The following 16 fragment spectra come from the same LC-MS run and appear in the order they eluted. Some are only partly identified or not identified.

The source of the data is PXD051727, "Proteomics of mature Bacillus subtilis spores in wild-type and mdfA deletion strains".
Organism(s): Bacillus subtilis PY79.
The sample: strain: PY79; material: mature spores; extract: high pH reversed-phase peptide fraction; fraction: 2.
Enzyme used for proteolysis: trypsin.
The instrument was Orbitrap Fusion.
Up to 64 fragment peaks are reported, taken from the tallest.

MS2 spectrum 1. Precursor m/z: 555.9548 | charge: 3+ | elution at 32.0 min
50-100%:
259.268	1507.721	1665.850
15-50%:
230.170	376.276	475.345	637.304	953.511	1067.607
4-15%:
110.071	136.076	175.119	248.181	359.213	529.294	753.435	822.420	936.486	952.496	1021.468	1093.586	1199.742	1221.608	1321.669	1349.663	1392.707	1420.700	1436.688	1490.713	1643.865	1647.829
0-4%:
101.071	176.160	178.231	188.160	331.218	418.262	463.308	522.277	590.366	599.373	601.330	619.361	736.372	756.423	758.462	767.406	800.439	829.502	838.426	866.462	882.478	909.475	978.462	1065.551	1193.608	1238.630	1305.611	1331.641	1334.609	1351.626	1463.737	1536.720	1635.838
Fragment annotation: no ion series assigned
Putative IDs: no confident match

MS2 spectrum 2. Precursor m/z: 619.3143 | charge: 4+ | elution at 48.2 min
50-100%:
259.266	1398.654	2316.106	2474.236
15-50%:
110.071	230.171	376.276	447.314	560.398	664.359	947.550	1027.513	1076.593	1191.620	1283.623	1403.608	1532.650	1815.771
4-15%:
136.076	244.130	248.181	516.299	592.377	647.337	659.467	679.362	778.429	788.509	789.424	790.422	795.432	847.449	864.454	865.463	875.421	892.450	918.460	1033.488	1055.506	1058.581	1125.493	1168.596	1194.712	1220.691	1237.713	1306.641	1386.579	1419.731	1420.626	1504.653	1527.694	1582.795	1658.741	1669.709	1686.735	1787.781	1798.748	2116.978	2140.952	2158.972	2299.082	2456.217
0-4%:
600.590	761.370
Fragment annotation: no ion series assigned
Putative IDs: unknown

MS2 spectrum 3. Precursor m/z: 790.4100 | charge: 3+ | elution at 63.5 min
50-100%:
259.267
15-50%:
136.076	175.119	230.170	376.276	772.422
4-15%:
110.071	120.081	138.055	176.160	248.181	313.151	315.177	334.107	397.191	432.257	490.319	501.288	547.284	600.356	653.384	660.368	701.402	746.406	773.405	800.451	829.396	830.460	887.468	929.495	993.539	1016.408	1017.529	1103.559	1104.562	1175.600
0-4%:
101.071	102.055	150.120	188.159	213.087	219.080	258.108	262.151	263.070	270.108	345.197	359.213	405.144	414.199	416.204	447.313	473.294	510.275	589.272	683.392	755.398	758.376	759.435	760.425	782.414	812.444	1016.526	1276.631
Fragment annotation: y_1 +R 175.119, y_4 +GTV 432.257, y_5 +N[Deamidated] 547.284, y_6 +I 660.368, y_7 +V 759.435, y_9 +YA 993.539, b_1 +[TMT6plex]-D 345.197, b_3 +GV 501.288, b_4 +V 600.356, b_5 +T 701.402, b_7 +EG 887.468, b_11 1276.631, b_5-H2O 683.392, b_6-H2O 812.444, a_3 473.294, imm(E) 102.055, imm(Y) 136.076, cleaved tag 230.170
Putative IDs:
1) [TMT6plex]-DGVVTEGTSSNVYAVIN[Deamidated]GTVR selected as M+1: 0.85
Formula: C98[13C]4H167N26[15N]O37
From protein: D-alanine aminotransferase (dat, O07597)
Taxon: Bacillus subtilis
Order taken from the database: G2-V3, E6-G7, T8-N11, Y13-A14, G18-V20

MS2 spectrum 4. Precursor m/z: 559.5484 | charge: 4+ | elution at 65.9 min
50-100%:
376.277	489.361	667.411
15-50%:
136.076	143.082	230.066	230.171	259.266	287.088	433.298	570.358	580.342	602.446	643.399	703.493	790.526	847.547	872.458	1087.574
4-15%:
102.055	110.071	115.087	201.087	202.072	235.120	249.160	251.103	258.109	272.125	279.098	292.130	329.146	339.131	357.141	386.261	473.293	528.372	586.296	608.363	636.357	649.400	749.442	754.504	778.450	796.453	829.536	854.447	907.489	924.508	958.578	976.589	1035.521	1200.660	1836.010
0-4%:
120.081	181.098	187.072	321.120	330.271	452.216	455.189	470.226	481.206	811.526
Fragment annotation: y_1 +K[TMT6plex] 376.277, y_2 +G 433.298, y_3 +H 570.358, y_4 +P 667.411, y_5 +E 796.453, y_6 +Q 924.508, y_7 +Y 1087.574, y_8 +L 1200.660, b_5 872.458, b_6 +Y 1035.521, y_4-H2O 649.400, y_5-H2O 778.450, y_6-NH3 907.489, b_5-H2O 854.447, imm(E) 102.055, imm(H) 110.071, imm(Y) 136.076, cleaved tag 230.171
Putative IDs:
1) [TMT6plex]-EGLK[Succinyl]DYLYQEPHGK[TMT6plex]: 0.85
Formula: C96[13C]8H157N21[15N]2O31
Precursor error: +0.9 ppm
From protein: Spore coat protein G (cotG, P39801)
Taxon: Bacillus subtilis
Order taken from the database: E1-D5

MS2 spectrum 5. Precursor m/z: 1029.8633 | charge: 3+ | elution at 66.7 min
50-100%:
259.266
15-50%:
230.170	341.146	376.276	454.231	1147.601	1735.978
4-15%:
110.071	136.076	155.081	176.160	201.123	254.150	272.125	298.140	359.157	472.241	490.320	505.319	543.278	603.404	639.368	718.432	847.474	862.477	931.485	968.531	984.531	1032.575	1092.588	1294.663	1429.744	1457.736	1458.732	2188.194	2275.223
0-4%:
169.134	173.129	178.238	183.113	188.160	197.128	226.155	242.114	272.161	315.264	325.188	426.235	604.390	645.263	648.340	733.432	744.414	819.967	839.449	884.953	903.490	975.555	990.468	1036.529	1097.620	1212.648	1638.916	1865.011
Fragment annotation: y_1 +K[TMT6plex] 376.276, y_2 +E 505.319, y_3 +V 604.390, y_4 +E 733.432, y_5 +E 862.477, y_6 +I 975.555, b_5 1032.575, b_6 +D 1147.601, b_7 +F 1294.663, b_8 +Y 1457.736, b_11²⁺ +PVN[Deamidated] 884.953, a_8 1429.744, imm(Y) 136.076, cleaved tag 230.170, b_8 isotope 1458.732
Putative IDs:
1) [TMT6plex]-SNK[TMT6plex]EN[Deamidated]DFYPVN[Deamidated]QSEIEEVEK[TMT6plex]: 0.45
2) [TMT6plex]-SN[Deamidated]K[TMT6plex]ENDFYPVNQSEIEEVEK[TMT6plex] selected as M+1: 0.25
3) [TMT6plex]-SN[Deamidated]K[TMT6plex]ENDFYPVN[Deamidated]QSEIEEVEK[TMT6plex]: 0.20
From protein: Immunity protein YxxD (yxxD, P40737)
Taxon: Bacillus subtilis

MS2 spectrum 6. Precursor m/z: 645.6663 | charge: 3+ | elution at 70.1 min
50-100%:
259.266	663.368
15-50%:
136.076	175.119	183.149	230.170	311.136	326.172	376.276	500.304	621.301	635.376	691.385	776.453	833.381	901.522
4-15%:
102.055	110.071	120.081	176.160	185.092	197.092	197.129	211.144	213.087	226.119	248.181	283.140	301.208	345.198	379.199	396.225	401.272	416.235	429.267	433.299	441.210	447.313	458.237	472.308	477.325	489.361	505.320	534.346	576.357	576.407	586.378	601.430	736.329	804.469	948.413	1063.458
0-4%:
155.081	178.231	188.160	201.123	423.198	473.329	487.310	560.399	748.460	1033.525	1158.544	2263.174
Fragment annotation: y_1 +R 175.119, y_4 +PAD 458.237, y_5 +Y 621.301, y_6 +D 736.329, y_7 +P 833.381, y_8 +D 948.413, y_10 +PL 1158.544, b_1 +[TMT6plex]-A 301.208, b_3 +GA 429.267, b_4 +A 500.304, b_5 +Y 663.368, b_6 +L 776.453, y_4-NH3 441.210, a_3 401.272, a_4 472.308, a_5 635.376, a_6 748.460, int. PLD 326.172, imm(Y) 136.076, cleaved tag 230.170
Putative IDs:
1) [TMT6plex]-AGAAYLPLDPDYPADR selected as M+1: 0.99
Formula: C85[13C]4H133N20[15N]O27
From protein: Dimodular nonribosomal peptide synthase (dhbF, P45745)
Taxon: Bacillus subtilis
Order taken from the database: G2-A3, P7-L8, P13-D15

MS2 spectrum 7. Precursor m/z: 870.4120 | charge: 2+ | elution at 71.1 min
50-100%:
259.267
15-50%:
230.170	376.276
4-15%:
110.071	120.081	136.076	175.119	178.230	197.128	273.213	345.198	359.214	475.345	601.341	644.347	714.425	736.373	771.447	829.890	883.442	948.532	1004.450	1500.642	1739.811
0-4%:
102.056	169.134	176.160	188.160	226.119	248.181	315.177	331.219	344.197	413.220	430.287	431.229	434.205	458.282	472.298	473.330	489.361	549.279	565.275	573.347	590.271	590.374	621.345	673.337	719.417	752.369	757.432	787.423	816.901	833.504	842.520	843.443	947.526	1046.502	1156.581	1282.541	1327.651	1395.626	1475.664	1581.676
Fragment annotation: y_1 +R 175.119, y_4 +NP[Oxidation]Y 565.275, y_7 +FYE 1004.450, y_9 +YD 1282.541, y_10 +L 1395.626, b_1 +[TMT6plex]-D 345.198, b_2 +L 458.282, b_3 +Y 621.345, b_4 +D 736.373, b_5 +F 883.442, b_6 +Y 1046.502, y_3-NH3 434.205, a_2 430.287, p 1739.811, imm(E) 102.056, imm(F) 120.081, imm(Y) 136.076, cleaved tag 230.170
Putative IDs:
1) [TMT6plex]-DLYDFYENP[Oxidation]YR: 0.75

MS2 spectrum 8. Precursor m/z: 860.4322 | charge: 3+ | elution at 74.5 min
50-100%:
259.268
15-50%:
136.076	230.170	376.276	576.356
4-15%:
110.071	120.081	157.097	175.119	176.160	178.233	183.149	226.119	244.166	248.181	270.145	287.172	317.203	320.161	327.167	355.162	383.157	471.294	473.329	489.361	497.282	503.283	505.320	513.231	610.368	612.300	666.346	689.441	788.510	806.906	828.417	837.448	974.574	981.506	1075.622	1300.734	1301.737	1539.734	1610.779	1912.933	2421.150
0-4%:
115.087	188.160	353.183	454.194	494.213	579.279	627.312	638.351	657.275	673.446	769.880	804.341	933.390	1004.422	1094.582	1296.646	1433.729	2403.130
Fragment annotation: no ion series assigned
Putative IDs: unidentified

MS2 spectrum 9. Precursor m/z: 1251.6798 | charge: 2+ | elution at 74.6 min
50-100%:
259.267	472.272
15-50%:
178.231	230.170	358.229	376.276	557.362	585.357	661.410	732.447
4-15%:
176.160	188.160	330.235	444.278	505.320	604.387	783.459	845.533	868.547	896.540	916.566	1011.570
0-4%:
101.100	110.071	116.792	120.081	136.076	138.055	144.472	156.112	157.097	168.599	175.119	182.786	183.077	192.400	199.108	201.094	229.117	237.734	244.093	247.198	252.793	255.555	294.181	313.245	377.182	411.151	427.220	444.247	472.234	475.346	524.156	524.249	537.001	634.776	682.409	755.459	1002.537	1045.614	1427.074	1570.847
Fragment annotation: y_1 +K[TMT6plex] 376.276, y_2 +E 505.320, y_3 +V 604.387, y_4 +G 661.410, y_5 +A 732.447, y_6 +L 845.533, y_7 +A 916.566, y_8 +E 1045.614, b_1 +[TMT6plex]-Q 358.229, b_2 +N 472.272, b_3 +L 585.357, b_4 +P 682.409, b_5 +T 783.459, b_6 +I 896.540, b_7 +D 1011.570, a_1 330.235, a_2 444.278, a_3 557.362, a_5 755.459, a_6 868.547, int. GV 157.097, int. PT 199.108, int. ID 229.117, int. DQ 244.093, int. PTID 427.220, cleaved tag 230.170
Putative IDs:
1) [TMT6plex]-QNLPTIDQTSEEALAGVEK[TMT6plex] selected as M+1: 0.98
Formula: C102[13C]8H183N25[15N]2O38
From protein: Transketolase (tkt, P45694)
Taxon: Bacillus subtilis
Order taken from the database: Q8-E11

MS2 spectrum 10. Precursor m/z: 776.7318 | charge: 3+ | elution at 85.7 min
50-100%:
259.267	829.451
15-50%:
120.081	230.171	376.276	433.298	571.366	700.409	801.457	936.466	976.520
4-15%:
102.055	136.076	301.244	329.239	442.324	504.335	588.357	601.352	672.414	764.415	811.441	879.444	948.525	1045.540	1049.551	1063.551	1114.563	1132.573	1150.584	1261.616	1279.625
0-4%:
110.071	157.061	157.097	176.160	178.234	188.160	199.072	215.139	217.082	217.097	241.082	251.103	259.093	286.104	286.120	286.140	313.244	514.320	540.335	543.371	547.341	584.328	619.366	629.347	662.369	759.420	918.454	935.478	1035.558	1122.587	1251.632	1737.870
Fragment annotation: y_1 +K[TMT6plex] 376.276, y_2 +G 433.298, y_3 +A 504.335, y_4 +N[Ammonia-loss] 601.352, y_5 +Y 764.415, y_6 +D 879.444, y_7 +G 936.466, y_8 +L 1049.551, b_1 +[TMT6plex]-V 329.239, b_2 +L 442.324, b_3 +E 571.366, b_4 +E 700.409, b_5 +E 829.451, b_6 +F 976.520, b_7 +S 1063.551, b_8 +S 1150.584, b_9 +E 1279.625, y_4-NH3 584.328, y_7-H2O 918.454, b_5-H2O 811.441, b_7-H2O 1045.540, b_8-H2O 1132.573, b_9-H2O 1261.616, a_1 301.244, a_3 543.371, a_4 672.414, a_5 801.457, a_6 948.525, a_7 1035.558, a_8 1122.587, a_9 1251.632, int. SE-H2O 199.072, int. SE 217.082, int. EE-H2O 241.082, int. EE 259.093, int. LGD 286.140, imm(E) 102.055, imm(F) 120.081, imm(Y) 136.076, cleaved tag 230.171
Putative IDs:
1) [TMT6plex]-VLEEEFSSELGDYN[Ammonia-loss]AGK[TMT6plex]: 0.40

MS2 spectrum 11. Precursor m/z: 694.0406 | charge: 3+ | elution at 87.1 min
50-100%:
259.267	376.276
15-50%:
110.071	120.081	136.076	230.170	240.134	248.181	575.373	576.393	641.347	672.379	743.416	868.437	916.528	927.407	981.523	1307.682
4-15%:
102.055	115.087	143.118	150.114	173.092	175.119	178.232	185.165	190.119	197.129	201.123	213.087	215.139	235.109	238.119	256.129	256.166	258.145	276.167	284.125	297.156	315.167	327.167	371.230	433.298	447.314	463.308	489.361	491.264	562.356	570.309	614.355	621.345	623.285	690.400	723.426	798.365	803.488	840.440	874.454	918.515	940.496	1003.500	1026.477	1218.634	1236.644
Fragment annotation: y_1 +K[TMT6plex] 376.276, y_2 +L 489.361, y_3 +S 576.393, b_4 672.379, b_5 +A 743.416, b_6 +M 874.454, b_7 +E 1003.500, imm(E) 102.055, cleaved tag 230.170
Putative IDs:
1) [TMT6plex]-DVLDAMEADSNISLK[TMT6plex] selected as M+1: 0.98
Formula: C83[13C]8H153N19[15N]2O31S
From protein: Glycerol kinase (glpK, P18157)
Taxon: Bacillus subtilis
Order taken from the database: D1-D4, A8-I12

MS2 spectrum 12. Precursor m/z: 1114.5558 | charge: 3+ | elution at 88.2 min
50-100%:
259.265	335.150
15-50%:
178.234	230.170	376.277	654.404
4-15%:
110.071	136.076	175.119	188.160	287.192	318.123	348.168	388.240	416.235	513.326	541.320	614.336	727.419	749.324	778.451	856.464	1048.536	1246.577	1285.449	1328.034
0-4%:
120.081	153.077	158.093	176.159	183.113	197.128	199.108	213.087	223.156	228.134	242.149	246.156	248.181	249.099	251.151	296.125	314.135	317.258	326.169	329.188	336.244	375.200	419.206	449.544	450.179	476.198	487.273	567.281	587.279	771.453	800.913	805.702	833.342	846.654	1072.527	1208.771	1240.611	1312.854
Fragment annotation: y_1 +R 175.119, y_2 +C[Carbamidomethyl] 335.150, y_3 +N[Deamidated] 450.179, y_6 +LGE 749.324, y_11 1246.577, b_1 +[TMT6plex]-G 287.192, b_2 +E 416.235, b_4 +PT 614.336, b_5 +L 727.419, b_6 +E 856.464, y_1-NH3 158.093, y_2-NH3 318.123, a_2 388.240, int. PTD-H2O 296.125, int. PTD 314.135, imm(F) 120.081, imm(Y) 136.076, cleaved tag 230.170
Putative IDs:
1) [TMT6plex]-GEPTLELNDK[TMT6plex]GGYFDLAPTDLGEN[Deamidated]C[Carbamidomethyl]R selected as M+1: 0.85
Formula: C139[13C]8H228N34[15N]2O50S
From protein: Glutamine synthetase (glnA, P12425)
Taxon: Bacillus subtilis
Order taken from the database: P3-T4, L7-D15, L16-D20, L21-E23

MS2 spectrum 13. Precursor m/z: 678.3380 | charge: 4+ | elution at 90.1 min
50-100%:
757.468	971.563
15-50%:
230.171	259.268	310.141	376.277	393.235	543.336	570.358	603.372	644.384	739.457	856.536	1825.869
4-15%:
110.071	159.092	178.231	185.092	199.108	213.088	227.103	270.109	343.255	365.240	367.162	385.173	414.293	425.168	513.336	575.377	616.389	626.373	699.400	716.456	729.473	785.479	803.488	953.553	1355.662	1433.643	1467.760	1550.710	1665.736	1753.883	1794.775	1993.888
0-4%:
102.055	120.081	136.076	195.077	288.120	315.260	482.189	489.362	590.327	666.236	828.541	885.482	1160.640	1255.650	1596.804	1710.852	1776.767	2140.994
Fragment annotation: y_1 +K[TMT6plex] 376.277, y_2 +H 513.336, y_3 +G 570.358, y_4 +E 699.400, y_5 +W 885.482, y_11 1550.710, y_12 +D 1665.736, y_13 +E 1794.775, b_1 +[TMT6plex]-Y 393.235, b_3 +PI 603.372, b_4 +I 716.456, b_5 +S 803.488, b_8 +IED 1160.640, b_11 +GLD[Cation:Na] 1467.760, b_12 +E 1596.804, b_13 +N 1710.852, b_14 +D 1825.869, b_16 +WE 2140.994, y_13-H2O 1776.767, b_5-H2O 785.479, a_1 365.240, a_3 575.377, imm(E) 102.055, imm(H) 110.071, imm(Y) 136.076, imm(W) 159.092, cleaved tag 230.171
Putative IDs:
1) [TMT6plex]-YPIISIEDGLDENDWEGHK[TMT6plex] + a sodium ion in place of a proton (+21.982 Da) (site open): 0.90
From protein: Enolase (eno, P37869)
Taxon: Bacillus subtilis

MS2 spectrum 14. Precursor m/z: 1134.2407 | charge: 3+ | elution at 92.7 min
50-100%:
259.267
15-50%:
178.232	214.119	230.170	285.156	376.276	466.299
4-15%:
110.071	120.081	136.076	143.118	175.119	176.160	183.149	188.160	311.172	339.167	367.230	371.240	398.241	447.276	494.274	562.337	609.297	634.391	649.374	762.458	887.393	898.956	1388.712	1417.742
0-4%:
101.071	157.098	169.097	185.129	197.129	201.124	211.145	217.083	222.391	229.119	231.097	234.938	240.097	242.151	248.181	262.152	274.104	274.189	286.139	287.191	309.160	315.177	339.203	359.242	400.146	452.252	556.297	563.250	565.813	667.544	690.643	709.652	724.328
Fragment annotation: y_1 +R 175.119, y_4 +YVG 494.274, y_5 +D 609.297, y_6 +N[Deamidated] 724.328, y_7 +Y 887.393, b_1 +[TMT6plex]-H 367.230, b_2 +V 466.299, b_4 +PA 634.391, b_9²⁺ 565.813, b_11 +EE 1388.712, int. PLQ 339.203, imm(Q) 101.071, imm(H) 110.071, imm(F) 120.081, imm(Y) 136.076, cleaved tag 230.170
Putative IDs:
1) [TMT6plex]-HVPAPVDNAEEPLQFQVALLDYN[Deamidated]DYVGR selected as M+1: 0.85
Formula: C151[13C]4H232N37[15N]O48
From protein: Large ribosomal subunit assembly factor BipA (bipA, O07631)
Taxon: Bacillus subtilis
Order taken from the database: P3-A4, P5-A9, P12-D21, Y25-G27

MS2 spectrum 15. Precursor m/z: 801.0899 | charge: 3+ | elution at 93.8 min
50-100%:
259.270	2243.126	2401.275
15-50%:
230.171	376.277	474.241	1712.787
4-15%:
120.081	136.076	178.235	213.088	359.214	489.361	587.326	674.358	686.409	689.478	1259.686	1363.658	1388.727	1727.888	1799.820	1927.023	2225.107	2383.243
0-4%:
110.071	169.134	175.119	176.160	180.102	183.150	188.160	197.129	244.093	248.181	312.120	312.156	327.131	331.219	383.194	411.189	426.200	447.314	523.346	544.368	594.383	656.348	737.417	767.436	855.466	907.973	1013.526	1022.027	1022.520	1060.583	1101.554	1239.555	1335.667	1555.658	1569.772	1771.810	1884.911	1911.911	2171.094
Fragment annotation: y_1 +K[TMT6plex] 376.277, y_2 +L 489.361, y_4 +SL 689.478, y_10 1388.727, y_14²⁺ 907.973, y_16²⁺ +DL 1022.027, b_1 +[TMT6plex]-E 359.214, b_2 +D 474.241, b_3 +L 587.326, b_4 +S 674.358, b_10 1363.658, b_13 +AYD 1712.787, b_14 +S 1799.820, b_4-H2O 656.348, a_1 331.219, a_10 1335.667, imm(Y) 136.076, cleaved tag 230.171
Putative IDs:
1) [TMT6plex]-EDLSPLEEAQAYDSLLK[TMT6plex] + a sodium ion in place of a proton (+21.982 Da) (site open): 0.90
From protein: Stage 0 sporulation protein J (spo0J, P26497)
Taxon: Bacillus subtilis

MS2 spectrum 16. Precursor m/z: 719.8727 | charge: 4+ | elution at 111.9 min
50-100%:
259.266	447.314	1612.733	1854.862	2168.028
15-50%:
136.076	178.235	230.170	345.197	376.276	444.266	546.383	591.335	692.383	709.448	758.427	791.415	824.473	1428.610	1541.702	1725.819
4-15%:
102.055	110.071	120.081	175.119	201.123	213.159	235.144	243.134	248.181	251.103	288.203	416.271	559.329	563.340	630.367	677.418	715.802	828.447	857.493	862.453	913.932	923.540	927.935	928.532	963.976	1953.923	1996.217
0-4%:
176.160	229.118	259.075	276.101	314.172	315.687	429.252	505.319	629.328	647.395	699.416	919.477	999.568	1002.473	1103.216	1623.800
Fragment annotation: y_1 +K[TMT6plex] 376.276, y_2 +A 447.314, y_3 +V 546.383, y_4 +Y 709.448, y_5 +D 824.473, y_6 +V 923.540, b_1 +[TMT6plex]-D 345.197, b_2 +V 444.266, b_3 +F 591.335, b_5 +EA 791.415, b_6 +A 862.453, b_7 +G 919.477, b_11 1428.610, b_12 +I 1541.702, b_13 +A 1612.733, b_14 +L 1725.819, b_15 +E 1854.862, b_16 +V 1953.923, b_18 +VD 2168.028, a_2 416.271, a_3 563.340, int. EV-CO 201.123, int. EV 229.118, int. EI 243.134, int. EIA 314.172, imm(E) 102.055, imm(F) 120.081, imm(Y) 136.076, cleaved tag 230.170
Putative IDs:
1) [TMT6plex]-DVFEAAGENDEIALEVVDYVAK[TMT6plex], carrying a sodium ion in place of a proton (+21.982 Da) at an undetermined site: 0.90
From protein: Glucokinase (glcK, P54495)
Taxon: Bacillus subtilis